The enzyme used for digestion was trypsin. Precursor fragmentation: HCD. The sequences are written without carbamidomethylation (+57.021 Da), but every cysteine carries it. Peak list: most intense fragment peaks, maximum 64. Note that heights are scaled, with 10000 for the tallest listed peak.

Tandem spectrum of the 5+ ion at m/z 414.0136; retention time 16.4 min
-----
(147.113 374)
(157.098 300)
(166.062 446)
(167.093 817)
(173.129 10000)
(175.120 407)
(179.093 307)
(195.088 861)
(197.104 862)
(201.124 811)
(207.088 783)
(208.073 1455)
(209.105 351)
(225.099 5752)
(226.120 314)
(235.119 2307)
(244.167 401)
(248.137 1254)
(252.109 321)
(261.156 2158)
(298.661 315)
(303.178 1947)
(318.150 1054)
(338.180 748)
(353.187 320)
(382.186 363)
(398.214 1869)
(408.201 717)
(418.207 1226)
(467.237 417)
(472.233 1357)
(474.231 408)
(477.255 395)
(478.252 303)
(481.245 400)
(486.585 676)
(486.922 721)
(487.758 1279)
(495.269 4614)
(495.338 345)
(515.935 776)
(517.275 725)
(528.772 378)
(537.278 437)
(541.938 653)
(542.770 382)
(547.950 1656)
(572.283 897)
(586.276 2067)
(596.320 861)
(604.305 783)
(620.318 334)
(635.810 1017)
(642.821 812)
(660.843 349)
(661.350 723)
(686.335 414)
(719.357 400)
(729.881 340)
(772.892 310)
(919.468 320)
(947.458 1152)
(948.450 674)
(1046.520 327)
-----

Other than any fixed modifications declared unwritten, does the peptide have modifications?
No reportable modification.

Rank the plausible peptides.
SLSHPSHSRPGPMVTPHNK (secure)

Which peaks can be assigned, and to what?
147.113: y1; 173.129: a2; 197.104: int. SH-CO; 201.124: b2; 207.088: int. SH-H2O; 225.099: int. SH; 235.119: int. HP; 248.137: y4++; 252.109: int. HN; 261.156: y2; 298.661: y5++; 398.214: y3; 408.201: b8-H2O++; 477.255: y4-H2O; 478.252: int. HSRP; 486.585: y13+++; 486.922: y13+++ isotope; 495.269: y4; 547.950: y15+++; 572.283: b11++; 596.320: y5; 660.843: y12++; 686.335: b13++; 772.892: y14++